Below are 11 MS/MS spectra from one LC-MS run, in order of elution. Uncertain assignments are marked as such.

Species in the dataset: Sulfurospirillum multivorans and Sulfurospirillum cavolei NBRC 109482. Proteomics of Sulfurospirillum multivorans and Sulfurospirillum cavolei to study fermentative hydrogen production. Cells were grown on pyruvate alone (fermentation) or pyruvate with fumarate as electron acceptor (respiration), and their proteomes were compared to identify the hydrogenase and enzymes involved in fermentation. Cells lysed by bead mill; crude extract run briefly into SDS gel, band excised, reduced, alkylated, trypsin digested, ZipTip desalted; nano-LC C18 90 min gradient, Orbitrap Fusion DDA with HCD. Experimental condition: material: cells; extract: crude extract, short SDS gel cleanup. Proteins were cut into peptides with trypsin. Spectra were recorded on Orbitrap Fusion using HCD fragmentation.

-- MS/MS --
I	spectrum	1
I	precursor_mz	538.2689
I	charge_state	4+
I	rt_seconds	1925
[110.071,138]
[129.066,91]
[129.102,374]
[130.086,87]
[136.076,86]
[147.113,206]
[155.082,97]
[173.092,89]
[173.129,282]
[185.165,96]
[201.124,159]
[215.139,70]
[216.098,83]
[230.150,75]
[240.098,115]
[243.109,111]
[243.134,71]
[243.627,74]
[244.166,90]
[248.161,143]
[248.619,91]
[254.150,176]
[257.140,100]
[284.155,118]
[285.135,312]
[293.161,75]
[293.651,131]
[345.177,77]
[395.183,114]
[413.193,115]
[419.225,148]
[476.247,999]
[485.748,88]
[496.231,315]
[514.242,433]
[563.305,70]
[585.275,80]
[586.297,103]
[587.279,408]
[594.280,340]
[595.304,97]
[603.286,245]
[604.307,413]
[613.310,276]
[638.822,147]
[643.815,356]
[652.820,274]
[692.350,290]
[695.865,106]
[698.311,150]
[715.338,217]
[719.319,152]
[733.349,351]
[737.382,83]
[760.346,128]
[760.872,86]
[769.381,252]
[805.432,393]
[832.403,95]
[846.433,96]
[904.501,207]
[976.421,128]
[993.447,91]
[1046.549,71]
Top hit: HFQTVM(ox)TDKTVIEQGGNTK
Reliability: 0.99
Matched intensity: 76%; From protein: Periplasmic component of nickel/cobalt ECF transporter, NikK (SMUL_1631, A0AA86AMC1)
Fragment assignments:
- y5, 476.247
- b4, 514.242
- y6, 604.307
- y6-NH3, 587.279
- y1-H2O, 129.102
- b11-H2O^2, 643.815
- y7, 733.349
- b10-H2O^2, 594.280
- b4-H2O, 496.231
- b2, 285.135
- int. TV-CO, 173.129
- b5, 613.310
- b11^2, 652.820
- y14^2, 769.381
- b10^2, 603.286
- y7-H2O, 715.338
- y1, 147.113
- int. TV, 201.124
- y4, 419.225
- y2, 248.161
- imm(H), 110.071
- y6-H2O^2, 293.651
- b6, 760.346
- b8, 976.421
- b3, 413.193
- b3-H2O, 395.183
- int. QGG, 243.109
- y13^2, 695.865
- y6-H2O, 586.297
- a2, 257.140
- b5-H2O, 595.304
- y8, 846.433
- b4-H2O^2, 248.619
- y3-NH3^2, 173.092
- y1-NH3, 130.086
- y14-NH3^2, 760.872
- y14-CH4SO^2, 737.382
- int. NT, 216.098
- y3-NH3, 345.177
- y2-H2O, 230.150
- int. IE, 243.134
- y10, 1046.549
- int. IE-CO, 215.139

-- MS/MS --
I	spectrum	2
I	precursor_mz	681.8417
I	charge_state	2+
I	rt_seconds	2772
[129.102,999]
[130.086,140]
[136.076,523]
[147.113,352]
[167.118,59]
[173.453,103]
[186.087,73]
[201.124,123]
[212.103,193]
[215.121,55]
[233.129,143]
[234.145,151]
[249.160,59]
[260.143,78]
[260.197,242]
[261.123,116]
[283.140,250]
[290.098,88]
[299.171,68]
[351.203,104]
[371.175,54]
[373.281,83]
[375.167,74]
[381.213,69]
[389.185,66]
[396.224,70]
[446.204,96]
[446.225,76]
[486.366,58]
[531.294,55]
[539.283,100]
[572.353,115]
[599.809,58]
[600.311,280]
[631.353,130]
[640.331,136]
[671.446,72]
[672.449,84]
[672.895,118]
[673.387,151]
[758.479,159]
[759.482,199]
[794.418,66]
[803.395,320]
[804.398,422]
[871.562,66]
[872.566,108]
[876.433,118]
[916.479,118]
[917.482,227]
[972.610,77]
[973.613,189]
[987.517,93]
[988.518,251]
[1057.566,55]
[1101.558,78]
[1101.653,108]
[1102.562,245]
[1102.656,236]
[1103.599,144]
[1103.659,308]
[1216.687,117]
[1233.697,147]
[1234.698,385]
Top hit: YPNAIYTGTFSK with an M+1 precursor
Reliability: 0.99
Matched intensity: 53%
Fragment assignments:
- y1-H2O, 129.102
- imm(Y), 136.076
- y7+i, 804.398
- y1, 147.113
- y7, 803.395
- y11^2+i, 600.311
- y9+i, 988.518
- int. PNA, 283.140
- y10+i, 1102.562
- y8+i, 917.482
- y2, 234.145
- a2, 233.129
- y1-NH3, 130.086
- y6, 640.331
- y8, 916.479
- b2, 261.123
- y5, 539.283
- b4, 446.204
- y9, 987.517
- y10, 1101.558
- b3, 375.167
- int. PNAI, 396.224
- y3, 381.213
- int. NAI, 299.171
- y11^2, 599.809

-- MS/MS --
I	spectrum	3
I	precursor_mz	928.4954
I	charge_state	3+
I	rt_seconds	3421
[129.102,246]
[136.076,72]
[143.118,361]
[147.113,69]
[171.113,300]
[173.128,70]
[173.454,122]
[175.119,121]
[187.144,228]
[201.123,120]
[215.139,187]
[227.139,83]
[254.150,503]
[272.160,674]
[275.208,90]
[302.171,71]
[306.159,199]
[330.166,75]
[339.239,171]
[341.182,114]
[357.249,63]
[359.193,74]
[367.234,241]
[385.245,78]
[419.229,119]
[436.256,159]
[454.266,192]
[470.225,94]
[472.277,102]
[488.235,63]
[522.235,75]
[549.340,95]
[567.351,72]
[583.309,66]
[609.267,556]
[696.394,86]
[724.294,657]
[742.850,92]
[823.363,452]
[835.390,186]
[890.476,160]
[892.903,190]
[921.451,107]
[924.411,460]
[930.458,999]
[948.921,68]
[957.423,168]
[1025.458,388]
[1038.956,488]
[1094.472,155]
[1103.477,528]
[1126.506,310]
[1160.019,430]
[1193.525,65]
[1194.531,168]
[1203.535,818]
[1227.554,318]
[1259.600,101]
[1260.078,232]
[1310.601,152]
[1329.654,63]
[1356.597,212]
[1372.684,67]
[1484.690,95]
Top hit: TIGSLIEHSDLAQLRNNQLM(ox)DIQR with an M+2 precursor
Reliability: 0.50
Fragment assignments:
- b3, 272.160
- b3-H2O, 254.150
- a2, 187.144
- b5-H2O, 454.266
- b2, 215.139
- y1, 175.119
- b4-H2O, 341.182
- b5, 472.277
- b7-H2O, 696.394
- b4, 359.193
- b6-H2O, 567.351

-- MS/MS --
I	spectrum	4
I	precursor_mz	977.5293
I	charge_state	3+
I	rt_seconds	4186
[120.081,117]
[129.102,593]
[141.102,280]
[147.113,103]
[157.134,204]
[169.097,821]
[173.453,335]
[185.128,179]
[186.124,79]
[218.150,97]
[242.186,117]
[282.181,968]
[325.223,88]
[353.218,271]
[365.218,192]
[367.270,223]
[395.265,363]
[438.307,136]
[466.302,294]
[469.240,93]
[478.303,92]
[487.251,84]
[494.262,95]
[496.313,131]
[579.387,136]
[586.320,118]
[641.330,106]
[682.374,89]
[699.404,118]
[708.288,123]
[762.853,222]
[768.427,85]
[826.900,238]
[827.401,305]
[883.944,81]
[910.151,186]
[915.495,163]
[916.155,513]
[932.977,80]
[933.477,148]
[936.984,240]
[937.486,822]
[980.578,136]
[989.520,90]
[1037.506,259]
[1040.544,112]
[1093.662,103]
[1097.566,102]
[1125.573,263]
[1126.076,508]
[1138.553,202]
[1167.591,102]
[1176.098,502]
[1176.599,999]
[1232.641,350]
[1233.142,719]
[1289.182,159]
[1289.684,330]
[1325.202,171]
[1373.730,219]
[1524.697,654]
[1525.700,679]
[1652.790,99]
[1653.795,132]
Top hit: LAPALLTGNTIVIKPSSDTPNNAFEFAK with an M+1 precursor
Reliability: 0.99
Matched intensity: 67%; From protein: Lactaldehyde dehydrogenase (aldA, A0AA86ALK8)
Fragment assignments:
- y22^2+i, 1176.599
- b3, 282.181
- y23^2+i, 1233.142
- y14+i, 1525.700
- y14, 1524.697
- y1-H2O, 129.102
- y21^2+i, 1126.076
- y22^2, 1176.098
- int. PALL, 395.265
- y23^2, 1232.641
- y24^2+i, 1289.684
- y15^2+i, 827.401
- b5, 466.302
- b4, 353.218
- y21^2, 1125.573
- y9, 1037.506
- y15^2, 826.900
- y14^2, 762.853
- a2, 157.134
- y10, 1138.553
- y3, 365.218
- b2, 185.128
- y24^2, 1289.182
- y17^2+i, 933.477
- b6, 579.387
- a5, 438.307
- y15+i, 1653.795
- int. PALLT, 496.313
- imm(F), 120.081
- y5, 641.330
- y1, 147.113
- y22-NH3^2, 1167.591
- y15, 1652.790
- y2, 218.150
- y4, 494.262
- y18^2, 989.520
- a4, 325.223
- y17^2, 932.977

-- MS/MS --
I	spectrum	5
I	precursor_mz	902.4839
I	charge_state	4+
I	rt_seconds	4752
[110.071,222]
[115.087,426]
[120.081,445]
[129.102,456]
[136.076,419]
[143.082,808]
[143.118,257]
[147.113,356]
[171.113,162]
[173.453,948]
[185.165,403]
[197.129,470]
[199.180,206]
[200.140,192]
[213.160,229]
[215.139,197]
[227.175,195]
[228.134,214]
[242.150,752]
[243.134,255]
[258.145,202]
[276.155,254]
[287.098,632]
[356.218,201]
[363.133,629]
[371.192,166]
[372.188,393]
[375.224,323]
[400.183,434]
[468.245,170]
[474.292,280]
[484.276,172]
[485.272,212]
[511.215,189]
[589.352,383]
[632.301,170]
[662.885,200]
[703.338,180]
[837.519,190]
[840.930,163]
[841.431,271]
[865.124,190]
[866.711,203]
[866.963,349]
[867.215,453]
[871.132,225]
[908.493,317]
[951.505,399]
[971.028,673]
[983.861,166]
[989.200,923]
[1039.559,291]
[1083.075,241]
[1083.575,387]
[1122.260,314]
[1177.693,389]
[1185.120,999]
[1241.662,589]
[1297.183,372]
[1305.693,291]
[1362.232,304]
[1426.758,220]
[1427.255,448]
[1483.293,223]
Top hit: AAVN(deam)GNILELQLGFSHPINYEFPKDIHIVVEK with an M+1 precursor
Reliability: 0.80
Other contenders: AAVNGN(deam)ILELQLGFSHPINYEFPKDIHIVVEK with an M+1 precursor, 0.10
From protein: Large ribosomal subunit protein uL6 (rplF, A0AA86E0H0)
Fragment assignments, taking the likeliest candidate:
- y20^2, 1185.120
- y25^3, 989.200
- b2, 143.082
- b3, 242.150
- y16^2, 971.028
- int. N(deam)GN, 287.098
- y21^2, 1241.662
- y1-H2O, 129.102
- y30^4+2i, 867.215
- y24^2+i, 1427.255
- imm(F), 120.081
- int. N(deam)GNI, 400.183
- a2, 115.087
- imm(Y), 136.076
- int. IV-CO, 185.165
- y24^3, 951.505
- y10, 1177.693
- y18^2+i, 1083.575
- y10^2, 589.352
- y22-NH3^2, 1297.183
- y1, 147.113
- y30^4+i, 866.963
- y3, 375.224
- y23^3, 908.493
- y29^3, 1122.260
- y23^2, 1362.232
- y22^2, 1305.693
- y17^2, 1039.559
- y4, 474.292
- int. AV-CO, 143.118
- int. LE, 243.134
- y2, 276.155
- y18^2, 1083.075
- int. IV, 213.160
- y25^2, 1483.293
- imm(H), 110.071
- y24^2, 1426.758
- int. NI, 228.134
- y12^3, 485.272
- int. IL-CO, 199.180
- y30^4, 866.711
- y2-H2O, 258.145
- int. ILE, 356.218
- y11^2, 662.885
- int. LE-CO, 215.139
- int. IL, 227.175
- int. NI-CO, 200.140
- y7, 837.519
- b6-NH3, 511.215
- int. LELQ, 484.276
- int. ELQ, 371.192
- int. AV, 171.113

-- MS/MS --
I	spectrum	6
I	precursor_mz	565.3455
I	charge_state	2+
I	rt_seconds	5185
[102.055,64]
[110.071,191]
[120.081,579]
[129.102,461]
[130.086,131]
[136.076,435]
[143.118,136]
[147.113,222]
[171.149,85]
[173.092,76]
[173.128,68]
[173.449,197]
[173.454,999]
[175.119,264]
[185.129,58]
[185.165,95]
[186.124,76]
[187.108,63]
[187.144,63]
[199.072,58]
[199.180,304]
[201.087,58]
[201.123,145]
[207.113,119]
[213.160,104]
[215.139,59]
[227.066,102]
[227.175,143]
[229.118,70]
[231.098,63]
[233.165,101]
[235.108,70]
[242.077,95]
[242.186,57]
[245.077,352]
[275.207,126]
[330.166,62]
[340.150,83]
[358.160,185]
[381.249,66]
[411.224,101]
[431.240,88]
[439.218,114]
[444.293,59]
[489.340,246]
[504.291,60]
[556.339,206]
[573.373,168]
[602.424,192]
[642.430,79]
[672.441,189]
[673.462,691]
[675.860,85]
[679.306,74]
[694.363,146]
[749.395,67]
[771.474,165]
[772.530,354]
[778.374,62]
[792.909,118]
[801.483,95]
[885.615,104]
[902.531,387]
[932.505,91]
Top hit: EDLVALTIKK
Reliability: 0.99
Matched intensity: 35%; From protein: Chaperone protein DnaK (dnaK, A0AA86AMD5)
Fragment assignments:
- y6, 673.462
- y1-H2O, 129.102
- y7, 772.530
- b2, 245.077
- y4, 489.340
- y1, 147.113
- prec-H2O^2, 556.339
- y5, 602.424
- b3, 358.160
- y1-NH3, 130.086
- y2, 275.207
- b4-H2O, 439.218
- y8, 885.615
- b2-H2O, 227.066
- b3-H2O, 340.150
- a1, 102.055
- a3, 330.166

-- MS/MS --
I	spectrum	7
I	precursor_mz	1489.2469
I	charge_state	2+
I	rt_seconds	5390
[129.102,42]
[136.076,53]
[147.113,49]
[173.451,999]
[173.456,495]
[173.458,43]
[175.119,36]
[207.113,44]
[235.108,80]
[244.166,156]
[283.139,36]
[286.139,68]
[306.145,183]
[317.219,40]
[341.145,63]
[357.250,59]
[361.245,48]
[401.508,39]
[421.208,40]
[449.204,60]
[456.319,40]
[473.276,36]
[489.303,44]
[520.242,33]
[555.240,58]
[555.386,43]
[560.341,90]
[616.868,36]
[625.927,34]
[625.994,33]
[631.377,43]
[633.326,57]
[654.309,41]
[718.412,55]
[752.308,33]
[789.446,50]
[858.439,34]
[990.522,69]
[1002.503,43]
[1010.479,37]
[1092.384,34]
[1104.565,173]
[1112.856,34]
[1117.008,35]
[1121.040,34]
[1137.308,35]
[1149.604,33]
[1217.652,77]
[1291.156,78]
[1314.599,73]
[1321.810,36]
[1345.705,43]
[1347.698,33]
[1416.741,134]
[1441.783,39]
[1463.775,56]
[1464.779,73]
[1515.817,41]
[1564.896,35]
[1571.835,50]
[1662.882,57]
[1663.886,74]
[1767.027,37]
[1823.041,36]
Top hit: DLGYIAM(ox)TYGNVFVAQINSNASAAQTIK with an M+1 precursor
Reliability: 0.98
Matched intensity: 29%; From protein: Pyruvate-ferredoxin/flavodoxin oxidoreductase (por, A0AA86AQI5)
Fragment assignments:
- y11, 1104.565
- y14, 1416.741
- y5, 560.341
- y12, 1217.652
- y16+i, 1663.886
- b12, 1314.599
- y10, 990.522
- b3, 286.139
- b4, 449.204
- y16, 1662.882
- b6, 633.326
- y7, 718.412
- imm(Y), 136.076
- y8, 789.446
- y1, 147.113
- y3, 361.245
- y4, 489.303
- y13, 1345.705
- y6, 631.377
- y1-H2O, 129.102
- y15, 1515.817
- a4, 421.208

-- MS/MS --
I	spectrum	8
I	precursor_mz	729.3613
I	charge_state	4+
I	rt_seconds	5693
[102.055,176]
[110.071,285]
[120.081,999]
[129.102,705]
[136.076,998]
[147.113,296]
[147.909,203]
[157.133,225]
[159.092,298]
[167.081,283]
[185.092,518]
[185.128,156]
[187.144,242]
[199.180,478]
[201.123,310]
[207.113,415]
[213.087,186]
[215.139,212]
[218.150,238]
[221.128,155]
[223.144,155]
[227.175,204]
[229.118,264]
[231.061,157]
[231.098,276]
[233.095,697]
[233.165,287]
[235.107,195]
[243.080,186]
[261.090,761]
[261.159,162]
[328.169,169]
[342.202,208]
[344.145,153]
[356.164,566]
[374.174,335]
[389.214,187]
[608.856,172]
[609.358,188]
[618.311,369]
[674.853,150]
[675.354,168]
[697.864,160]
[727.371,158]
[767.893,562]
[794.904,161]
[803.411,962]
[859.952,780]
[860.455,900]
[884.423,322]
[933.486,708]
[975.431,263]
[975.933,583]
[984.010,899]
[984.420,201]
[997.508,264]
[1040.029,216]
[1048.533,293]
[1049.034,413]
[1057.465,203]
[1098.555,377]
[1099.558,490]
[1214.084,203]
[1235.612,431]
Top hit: EMLLDDTETFLAWIHTITEQHNAGK with an M+1 precursor
Reliability: 0.99
Matched intensity: 76%; From protein: histidine kinase (SMUL_0766, A0AA86AJT9)
Fragment assignments:
- imm(F), 120.081
- y14^2, 803.411
- y15^2+i, 860.455
- y17^2, 984.010
- y15^2, 859.952
- b2, 261.090
- y16^2, 933.486
- y1-H2O, 129.102
- a2, 233.095
- b3-H2O, 356.164
- y13^2, 767.893
- y10+i, 1099.558
- int. LL-CO, 199.180
- y11, 1235.612
- y18^2+i, 1049.034
- y10, 1098.555
- y11^2, 618.311
- b3, 374.174
- y8, 884.423
- int. LD-CO, 201.123
- imm(W), 159.092
- y1, 147.113
- y18^2, 1048.533
- int. FL-CO, 233.165
- imm(H), 110.071
- int. TE, 231.098
- y9, 997.508
- int. LD, 229.118
- int. TI-CO, 187.144
- int. LA-CO, 157.133
- int. TI, 215.139
- int. LLD, 342.202
- int. LL, 227.175
- y21^2, 1214.084
- y4, 389.214
- int. TE-H2O, 213.087
- b2-H2O, 243.080
- a1, 102.055
- y12^2+i, 675.354
- int. FL, 261.159
- y14-NH3^2, 794.904
- int. DD, 231.061
- int. LA, 185.128
- int. LDD, 344.145
- y12^2, 674.853

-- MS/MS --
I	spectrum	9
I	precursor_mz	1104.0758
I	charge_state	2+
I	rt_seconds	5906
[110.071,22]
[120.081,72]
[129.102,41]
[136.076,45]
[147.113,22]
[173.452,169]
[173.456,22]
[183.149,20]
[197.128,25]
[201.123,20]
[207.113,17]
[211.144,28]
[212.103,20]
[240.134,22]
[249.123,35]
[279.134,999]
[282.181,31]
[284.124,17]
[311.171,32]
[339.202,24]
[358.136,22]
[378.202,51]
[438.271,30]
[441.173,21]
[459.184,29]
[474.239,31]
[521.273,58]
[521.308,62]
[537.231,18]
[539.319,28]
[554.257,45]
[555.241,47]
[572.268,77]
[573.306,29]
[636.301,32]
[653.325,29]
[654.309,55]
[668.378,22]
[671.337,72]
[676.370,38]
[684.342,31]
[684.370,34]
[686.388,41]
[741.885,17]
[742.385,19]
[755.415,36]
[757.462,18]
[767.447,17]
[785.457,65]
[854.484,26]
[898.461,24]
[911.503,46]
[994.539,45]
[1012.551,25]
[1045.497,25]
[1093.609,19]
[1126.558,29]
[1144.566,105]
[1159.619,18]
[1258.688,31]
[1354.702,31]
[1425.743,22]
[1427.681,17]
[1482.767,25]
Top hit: GNADTIVGGIM(ox)VPIAGVTFVPY
Reliability: 0.99
Matched intensity: 64%; From protein: Porin (SMUL_3013, A0AA86DZD5)
Fragment assignments:
- y2, 279.134
- b12, 1144.566
- b6, 572.268
- imm(F), 120.081
- b7, 671.337
- b7-NH3, 654.309
- y3, 378.202
- b6-NH3, 555.241
- imm(Y), 136.076
- b6-H2O, 554.257
- int. TF, 249.123
- int. PIA, 282.181
- b14, 1354.702
- int. PIAGV, 438.271
- b5, 459.184
- b7-H2O, 653.325
- b12-H2O, 1126.558
- int. PI, 211.144
- int. PIAGVT, 539.319
- b16, 1482.767
- int. VP, 197.128
- b11, 1045.497
- int. PIAG, 339.202
- b10, 898.461
- b4, 358.136
- b15, 1425.743
- b5-H2O, 441.173
- int. PI-CO, 183.149
- int. VT, 201.123

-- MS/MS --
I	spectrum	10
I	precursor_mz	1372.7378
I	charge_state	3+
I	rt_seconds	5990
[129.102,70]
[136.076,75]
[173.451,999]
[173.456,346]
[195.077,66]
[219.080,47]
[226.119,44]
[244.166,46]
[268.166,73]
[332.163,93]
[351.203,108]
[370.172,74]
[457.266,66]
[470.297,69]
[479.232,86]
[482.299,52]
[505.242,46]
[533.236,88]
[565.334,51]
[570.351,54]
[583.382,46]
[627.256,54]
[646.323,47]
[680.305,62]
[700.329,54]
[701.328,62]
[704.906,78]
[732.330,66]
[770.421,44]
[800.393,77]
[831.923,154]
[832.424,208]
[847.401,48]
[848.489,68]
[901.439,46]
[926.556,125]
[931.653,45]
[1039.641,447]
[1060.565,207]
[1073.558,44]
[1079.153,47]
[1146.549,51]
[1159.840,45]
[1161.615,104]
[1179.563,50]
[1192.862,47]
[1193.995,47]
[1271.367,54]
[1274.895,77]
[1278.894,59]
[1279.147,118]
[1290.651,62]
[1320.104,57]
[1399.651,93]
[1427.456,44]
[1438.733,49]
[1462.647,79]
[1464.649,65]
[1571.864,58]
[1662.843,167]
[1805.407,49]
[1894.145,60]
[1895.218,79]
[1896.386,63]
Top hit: LTELLKDIIPSNAYPAVTLTIGEPQFETPDFIQEALK with an M+1 precursor
Reliability: 0.90
Matched intensity: 41%; From protein: L,L-diaminopimelate aminotransferase (dapL, A0AA86AJL3)
Fragment assignments:
- b9, 1039.641
- y14^2+i, 832.424
- y9, 1060.565
- y14, 1662.843
- y14^2, 831.923
- b8, 926.556
- y10, 1161.615
- int. AYP, 332.163
- int. PSNAY, 533.236
- b13^2, 704.906
- imm(Y), 136.076
- int. PSNA, 370.172
- int. PAV, 268.166
- y1-H2O, 129.102
- int. LLKD, 470.297
- y7, 848.489
- b4, 457.266
- y11, 1290.651
- int. PQFETP+i, 701.328
- b14, 1571.864
- b5, 570.351
- int. PQFETP, 700.329
- int. PAVTL, 482.299

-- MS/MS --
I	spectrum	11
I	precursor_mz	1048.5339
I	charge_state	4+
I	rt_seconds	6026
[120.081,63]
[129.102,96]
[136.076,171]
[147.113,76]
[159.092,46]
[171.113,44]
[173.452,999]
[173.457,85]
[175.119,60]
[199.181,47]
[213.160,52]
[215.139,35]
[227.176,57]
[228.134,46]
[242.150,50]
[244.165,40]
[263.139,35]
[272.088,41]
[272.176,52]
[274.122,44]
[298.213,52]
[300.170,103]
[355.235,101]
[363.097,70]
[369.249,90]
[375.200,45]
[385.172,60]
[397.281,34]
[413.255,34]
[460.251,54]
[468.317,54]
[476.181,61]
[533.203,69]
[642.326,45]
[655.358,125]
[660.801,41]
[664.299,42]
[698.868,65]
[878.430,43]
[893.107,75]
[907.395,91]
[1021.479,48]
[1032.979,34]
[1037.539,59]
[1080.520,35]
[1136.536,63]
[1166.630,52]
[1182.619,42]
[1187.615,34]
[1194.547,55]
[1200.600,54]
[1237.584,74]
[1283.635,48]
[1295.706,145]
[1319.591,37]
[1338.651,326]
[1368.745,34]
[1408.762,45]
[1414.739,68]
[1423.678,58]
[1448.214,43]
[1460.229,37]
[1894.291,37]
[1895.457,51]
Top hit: MVALTHSLLSELPPSFAQDIYDQGILLTGGSSM(ox)LQGLDR with an M+1 precursor
Reliability: 0.60
Fragment assignments:
- imm(Y), 136.076
- b12, 1295.706
- y12, 1237.584
- y11, 1136.536
- imm(F), 120.081
- y1, 175.119
- y4, 460.251
- y27^2, 1448.214
- b11, 1182.619